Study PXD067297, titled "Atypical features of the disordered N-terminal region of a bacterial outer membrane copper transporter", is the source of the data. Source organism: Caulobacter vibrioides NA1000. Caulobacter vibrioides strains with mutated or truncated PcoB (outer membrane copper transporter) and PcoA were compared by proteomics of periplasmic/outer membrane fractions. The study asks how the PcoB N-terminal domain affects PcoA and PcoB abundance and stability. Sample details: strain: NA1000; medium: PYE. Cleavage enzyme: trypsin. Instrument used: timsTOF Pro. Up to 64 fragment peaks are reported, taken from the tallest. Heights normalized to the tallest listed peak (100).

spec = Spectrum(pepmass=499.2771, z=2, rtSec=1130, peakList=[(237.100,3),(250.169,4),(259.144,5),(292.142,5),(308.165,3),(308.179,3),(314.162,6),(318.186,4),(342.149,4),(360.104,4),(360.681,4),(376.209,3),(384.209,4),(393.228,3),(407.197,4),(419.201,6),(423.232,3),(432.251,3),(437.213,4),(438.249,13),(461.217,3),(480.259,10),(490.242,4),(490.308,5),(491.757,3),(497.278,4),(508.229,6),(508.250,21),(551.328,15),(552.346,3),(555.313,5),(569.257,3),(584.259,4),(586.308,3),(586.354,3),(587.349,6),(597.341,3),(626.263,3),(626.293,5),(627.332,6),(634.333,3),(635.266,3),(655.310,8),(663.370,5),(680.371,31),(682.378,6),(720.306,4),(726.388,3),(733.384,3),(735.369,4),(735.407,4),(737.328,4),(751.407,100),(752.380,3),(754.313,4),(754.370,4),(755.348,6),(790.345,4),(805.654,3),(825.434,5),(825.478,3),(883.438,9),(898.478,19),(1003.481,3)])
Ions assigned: y3 at 438.249 | y4 at 551.328 | y5 at 680.371 | y6 at 751.407 | y6²⁺ at 376.209 | y7 at 898.478 | b3 at 318.186 | int. H[Carbamidomethyl]P at 292.142 | int. EIH[Carbamidomethyl]-H2O at 419.201 | int. EIH[Carbamidomethyl] at 437.213 | int. AEIH[Carbamidomethyl] at 508.250
Rank 1: VFAEIH[Carbamidomethyl]PK, moderate, 65% or VFAEIHPK[Carbamidomethyl], very low, 10%
Positional isomers that this scan does not fully resolve.